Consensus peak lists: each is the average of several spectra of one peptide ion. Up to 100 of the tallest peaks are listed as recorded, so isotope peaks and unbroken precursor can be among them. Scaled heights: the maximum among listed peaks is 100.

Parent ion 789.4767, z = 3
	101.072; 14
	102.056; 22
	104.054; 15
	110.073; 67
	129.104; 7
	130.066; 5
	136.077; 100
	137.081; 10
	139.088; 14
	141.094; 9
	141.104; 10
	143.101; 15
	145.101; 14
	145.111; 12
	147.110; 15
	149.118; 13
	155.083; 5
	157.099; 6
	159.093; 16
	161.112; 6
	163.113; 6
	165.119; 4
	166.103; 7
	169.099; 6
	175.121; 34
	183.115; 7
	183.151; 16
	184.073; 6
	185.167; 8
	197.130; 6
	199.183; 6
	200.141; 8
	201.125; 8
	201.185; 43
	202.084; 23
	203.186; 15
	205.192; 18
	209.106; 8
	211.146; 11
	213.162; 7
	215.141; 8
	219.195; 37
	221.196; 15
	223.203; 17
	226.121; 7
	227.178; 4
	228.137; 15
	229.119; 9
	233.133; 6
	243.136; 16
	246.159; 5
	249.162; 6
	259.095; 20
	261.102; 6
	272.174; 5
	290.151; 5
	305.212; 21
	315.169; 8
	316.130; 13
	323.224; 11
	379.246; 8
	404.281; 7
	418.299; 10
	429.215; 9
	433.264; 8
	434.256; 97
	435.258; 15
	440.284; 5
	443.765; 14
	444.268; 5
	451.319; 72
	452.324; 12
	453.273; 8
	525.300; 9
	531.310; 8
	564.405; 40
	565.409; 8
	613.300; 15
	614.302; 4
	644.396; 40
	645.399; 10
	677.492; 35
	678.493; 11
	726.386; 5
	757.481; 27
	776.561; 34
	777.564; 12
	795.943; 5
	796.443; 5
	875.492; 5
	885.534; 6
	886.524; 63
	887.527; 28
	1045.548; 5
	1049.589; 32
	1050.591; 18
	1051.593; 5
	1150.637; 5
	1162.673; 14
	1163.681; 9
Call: (+304.21)-EPIIEYLNSNIVLLK(+304.21) [0.99]
Monoisotopic mass: 2365.4082 Da; Matched intensity: 50%; Bond coverage: 11 of 14; Source protein: Aconitate hydratase B (acnB, P36683); Protein's organism: Escherichia coli; Order not fixed by the main ion series: N8-I11
Peak labels: y1 (451.319), y2 (564.405), y3 (677.492), y4 (776.561), b1 (434.256), b2 (531.310), b3 (644.396), b4 (757.481), b5 (886.524), b6 (1049.589), b7 (1162.673), int. LNS (315.169), int. NSN (316.130), int. LNSN (429.215), int. NIVL (440.284), int. PIIE (453.273), imm. E (102.056), imm. Y (136.077), cleaved tag (305.212), imm. Y isotope (137.081), b1 isotope (435.258), y1 isotope (452.324), y2 isotope (565.409), b3 isotope (645.399), y3 isotope (678.493), y4 isotope (777.564), b5 isotope (887.527), b6 isotope (1050.591), b6 2nd isotope (1051.593), b7 isotope (1163.681)

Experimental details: Source species: Escherichia coli. Fragmented by HCD.